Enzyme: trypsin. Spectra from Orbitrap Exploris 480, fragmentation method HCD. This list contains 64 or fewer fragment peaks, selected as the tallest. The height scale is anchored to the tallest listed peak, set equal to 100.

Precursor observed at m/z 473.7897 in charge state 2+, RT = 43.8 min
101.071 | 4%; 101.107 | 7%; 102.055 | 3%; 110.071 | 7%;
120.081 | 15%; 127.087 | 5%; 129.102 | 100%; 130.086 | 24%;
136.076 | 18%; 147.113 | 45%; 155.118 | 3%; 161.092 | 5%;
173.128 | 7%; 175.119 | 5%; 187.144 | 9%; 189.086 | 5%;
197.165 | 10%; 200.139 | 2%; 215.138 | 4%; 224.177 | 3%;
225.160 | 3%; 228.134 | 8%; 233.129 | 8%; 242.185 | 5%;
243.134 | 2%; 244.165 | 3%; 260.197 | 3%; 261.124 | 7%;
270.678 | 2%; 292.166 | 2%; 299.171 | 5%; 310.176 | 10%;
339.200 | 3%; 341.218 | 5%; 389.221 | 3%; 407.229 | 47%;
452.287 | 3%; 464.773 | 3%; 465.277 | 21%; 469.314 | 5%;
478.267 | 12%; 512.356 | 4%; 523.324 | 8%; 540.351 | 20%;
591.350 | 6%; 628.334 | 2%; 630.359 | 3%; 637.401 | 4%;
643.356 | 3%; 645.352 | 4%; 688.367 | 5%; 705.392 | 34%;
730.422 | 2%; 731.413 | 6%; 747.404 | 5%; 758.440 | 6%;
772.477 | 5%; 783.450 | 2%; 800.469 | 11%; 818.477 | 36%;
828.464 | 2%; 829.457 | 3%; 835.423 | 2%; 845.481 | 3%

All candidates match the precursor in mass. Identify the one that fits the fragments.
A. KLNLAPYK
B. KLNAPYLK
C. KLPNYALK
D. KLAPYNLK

Option A. How many b and y ions does each candidate match? 13 for A, 7 for B, 6 for C and 6 for D.

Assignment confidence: 99%
What each peak is: 129.102: y(1)-H2O, 407.229: y(3), 147.113: y(1), 818.477: y(7), 705.392: y(6), 130.086: y(1)-NH3, 465.277: p-NH3 2+, 540.351: b(5), 136.076: immonium Y, 478.267: y(4), 800.469: b(7), 310.176: y(2), 233.129: int(PY-CO), 228.134: int(LN), 523.324: b(5)-NH3, 101.107: a(1), 261.124: int(PY), 591.350: y(5), 688.367: y(6)-NH3, 299.171: int(NLA), 469.314: b(4), 242.185: b(2), 341.218: int(LNL), 637.401: b(6), 512.356: a(5), 389.221: y(3)-H2O, 339.200: b(3)-NH3, 225.160: b(2)-NH3, 224.177: b(2)-H2O, 452.287: b(4)-NH3, 270.678: b(5) 2+, 292.166: y(2)-H2O, 200.139: int(LN-CO)